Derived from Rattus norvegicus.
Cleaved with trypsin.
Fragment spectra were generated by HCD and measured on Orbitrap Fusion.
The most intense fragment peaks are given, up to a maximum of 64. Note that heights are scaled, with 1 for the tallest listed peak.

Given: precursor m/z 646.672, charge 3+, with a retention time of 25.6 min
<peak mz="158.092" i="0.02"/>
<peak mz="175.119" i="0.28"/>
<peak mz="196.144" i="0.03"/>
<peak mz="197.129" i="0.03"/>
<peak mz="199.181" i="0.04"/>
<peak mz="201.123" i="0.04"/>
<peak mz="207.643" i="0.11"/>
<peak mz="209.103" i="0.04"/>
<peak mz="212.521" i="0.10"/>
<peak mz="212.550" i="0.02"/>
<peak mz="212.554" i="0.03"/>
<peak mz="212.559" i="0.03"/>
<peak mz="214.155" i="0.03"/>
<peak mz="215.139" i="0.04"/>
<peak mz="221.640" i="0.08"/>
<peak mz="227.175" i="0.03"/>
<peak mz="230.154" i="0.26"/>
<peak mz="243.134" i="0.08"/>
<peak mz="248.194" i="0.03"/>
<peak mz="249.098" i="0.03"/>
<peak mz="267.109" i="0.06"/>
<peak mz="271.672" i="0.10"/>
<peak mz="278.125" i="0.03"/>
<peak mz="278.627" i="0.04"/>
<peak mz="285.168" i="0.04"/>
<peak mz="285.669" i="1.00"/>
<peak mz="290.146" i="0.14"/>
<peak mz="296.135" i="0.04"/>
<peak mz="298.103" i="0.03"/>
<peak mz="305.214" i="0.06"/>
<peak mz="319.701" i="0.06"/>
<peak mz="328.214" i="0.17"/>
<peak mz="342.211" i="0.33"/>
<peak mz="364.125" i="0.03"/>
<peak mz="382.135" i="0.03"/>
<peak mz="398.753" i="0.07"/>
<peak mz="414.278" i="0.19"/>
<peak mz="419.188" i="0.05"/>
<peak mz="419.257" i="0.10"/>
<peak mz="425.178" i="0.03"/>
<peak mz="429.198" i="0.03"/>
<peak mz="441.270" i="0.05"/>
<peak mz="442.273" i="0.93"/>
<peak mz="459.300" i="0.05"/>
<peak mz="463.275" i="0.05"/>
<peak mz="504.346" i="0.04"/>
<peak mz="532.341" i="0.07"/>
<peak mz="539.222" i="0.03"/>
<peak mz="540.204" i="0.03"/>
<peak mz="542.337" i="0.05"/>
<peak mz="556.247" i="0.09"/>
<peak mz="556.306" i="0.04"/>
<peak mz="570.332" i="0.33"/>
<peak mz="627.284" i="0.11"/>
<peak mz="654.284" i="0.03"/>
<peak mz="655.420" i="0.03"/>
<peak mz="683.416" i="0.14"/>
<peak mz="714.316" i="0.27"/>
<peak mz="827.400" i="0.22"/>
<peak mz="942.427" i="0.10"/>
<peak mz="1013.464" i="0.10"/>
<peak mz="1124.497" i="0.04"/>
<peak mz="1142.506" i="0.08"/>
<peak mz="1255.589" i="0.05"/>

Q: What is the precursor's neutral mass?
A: 1936.994 Da; that is (m/z − 1.00728) times 3.

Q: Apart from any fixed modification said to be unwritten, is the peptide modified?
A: Yes. What should be reported: a TMTpro tag on the N-terminus.

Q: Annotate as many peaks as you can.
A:
| m/z | ion |
|---|---|
| 158.09 | y1-NH3 |
| 175.12 | y1 |
| 199.18 | internal LL-CO |
| 201.12 | internal IS |
| 209.10 | internal AH |
| 215.14 | internal LE-CO |
| 221.64 | b1++ |
| 227.18 | internal LL |
| 243.13 | internal LE |
| 249.10 | internal HE-H2O |
| 267.11 | internal HE |
| 278.13 | internal SAH-H2O |
| 278.63 | y4++ |
| 285.67 | b2++ |
| 290.15 | y2 |
| 296.14 | internal SAH |
| 305.21 | tag ion |
| 342.21 | b3++ |
| 364.13 | internal HED-H2O |
| 382.14 | internal HED |
| 398.75 | b4++ |
| 414.28 | a1 |
| 419.19 | y3 |
| 425.18 | internal SAHE |
| 429.20 | internal LEAD |
| 442.27 | b1 |
| 463.28 | b5++ |
| 539.22 | y4-NH3 |
| 542.34 | a2 |
| 556.25 | y4 |
| 556.31 | b7++ |
| 570.33 | b2 |
| 627.28 | y5 |
| 655.42 | a3 |
| 683.42 | b3 |
| 714.32 | y6 |
| 827.40 | y7 |
| 942.43 | y8 |
| 1013.46 | y9 |
| 1124.50 | y10-H2O |
| 1142.51 | y10 |
| 1255.59 | y11 |

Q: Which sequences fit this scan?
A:
1. (+304.21)-HQLLEADISAHEDR	99%

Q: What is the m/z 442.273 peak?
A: The ion at m/z 442.273 is b1, corresponding to the first residue (H), charge 1+.

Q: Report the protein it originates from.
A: Spectrin alpha chain, non-erythrocytic 1 (Sptan1, P16086), residues 1700 to 1713; it is shared, with other genes numbering 2.